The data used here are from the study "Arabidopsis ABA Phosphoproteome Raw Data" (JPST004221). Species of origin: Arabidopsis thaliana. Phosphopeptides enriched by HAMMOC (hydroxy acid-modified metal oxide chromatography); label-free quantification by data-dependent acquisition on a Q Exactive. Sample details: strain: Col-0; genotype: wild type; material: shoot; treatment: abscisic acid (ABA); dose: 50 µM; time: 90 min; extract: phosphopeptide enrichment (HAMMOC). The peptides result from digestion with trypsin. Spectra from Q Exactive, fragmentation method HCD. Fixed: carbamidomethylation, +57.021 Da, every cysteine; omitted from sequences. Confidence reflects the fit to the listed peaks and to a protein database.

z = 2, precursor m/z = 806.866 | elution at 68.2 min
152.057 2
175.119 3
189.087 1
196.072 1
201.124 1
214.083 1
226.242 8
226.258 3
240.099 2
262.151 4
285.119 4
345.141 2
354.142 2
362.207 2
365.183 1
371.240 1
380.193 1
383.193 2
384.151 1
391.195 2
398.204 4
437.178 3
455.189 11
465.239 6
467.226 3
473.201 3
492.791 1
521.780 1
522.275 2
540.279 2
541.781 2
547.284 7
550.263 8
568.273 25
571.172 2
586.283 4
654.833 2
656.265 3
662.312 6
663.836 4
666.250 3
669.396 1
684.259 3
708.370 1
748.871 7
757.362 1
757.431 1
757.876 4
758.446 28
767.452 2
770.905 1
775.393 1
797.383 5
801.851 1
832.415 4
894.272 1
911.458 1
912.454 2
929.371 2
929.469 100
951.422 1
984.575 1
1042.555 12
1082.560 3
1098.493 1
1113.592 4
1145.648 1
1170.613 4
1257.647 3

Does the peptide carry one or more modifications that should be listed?
Yes. On the peptide: phosphorylation on S3.

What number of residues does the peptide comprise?
It contains 16 residues.

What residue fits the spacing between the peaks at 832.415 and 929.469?
A residue mass of 97.053, that of proline (P), matches the observed gap of 97.054.

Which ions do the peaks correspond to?
175.12 is y1, 262.15 is y2, 391.20 is y3, 547.28 is y5, 662.31 is y6, 775.39 is y7, 832.42 is y8, 929.47 is y9, 465.24 is y9²⁺, 1042.56 is y10, 521.78 is y10²⁺, 1113.59 is y11, 1170.61 is y12, 1257.65 is y13, 189.09 is b2, 571.17 is b6, 684.26 is b7, 951.42 is b10, 911.46 is y9-H2O, 663.84 is y14-H3PO4²⁺, 345.14 is b4-H3PO4, 473.20 is b6-H3PO4, 586.28 is b7-H3PO4, 666.25 is b7-H2O, 656.27 is a7, 757.88 is prec-H3PO4²⁺, 383.19 is internal PGID

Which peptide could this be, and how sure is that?
TSS[Phospho]SGALPGIDGVESR
Reliability: strong
Close rivals: TSSS[Phospho]GALPGIDGVESR [very weak]

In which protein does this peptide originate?
(thale cress) hypothetical protein (AT9943_LOCUS19686, A0A7G2FBB6), residues 150 to 165; the same sequence is also encoded elsewhere (other genes: 3).

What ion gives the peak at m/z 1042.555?
The ion y10 accounts for m/z 1042.555: the last 10 residues (LPGIDGVESR), charge 1+.